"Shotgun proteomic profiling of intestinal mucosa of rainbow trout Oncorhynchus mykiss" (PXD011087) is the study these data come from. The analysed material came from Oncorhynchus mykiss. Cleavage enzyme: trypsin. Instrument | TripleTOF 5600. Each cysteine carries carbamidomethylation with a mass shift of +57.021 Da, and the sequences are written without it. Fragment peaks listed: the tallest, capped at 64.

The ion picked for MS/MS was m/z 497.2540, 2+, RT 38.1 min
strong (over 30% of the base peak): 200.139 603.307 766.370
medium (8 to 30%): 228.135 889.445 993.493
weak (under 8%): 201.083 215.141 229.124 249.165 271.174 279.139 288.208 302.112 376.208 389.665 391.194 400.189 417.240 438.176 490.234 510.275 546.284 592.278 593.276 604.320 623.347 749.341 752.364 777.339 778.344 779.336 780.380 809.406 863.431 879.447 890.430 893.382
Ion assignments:
mz,ion
200.139,a2
228.135,b2
271.174,y2-NH3
288.208,y2
391.194,b3
417.240,y3
546.284,y4
603.307,y5
749.341,y6-NH3
766.370,y6
879.447,y7
993.493,parent
Sequence: NIYGEELR
Estimated confidence: very strong
Mods: none; Chemical formula: C43H68N12O15; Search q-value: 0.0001; Measured neutral mass: 992.493 Da; Order not shown by the fragments: L7-R8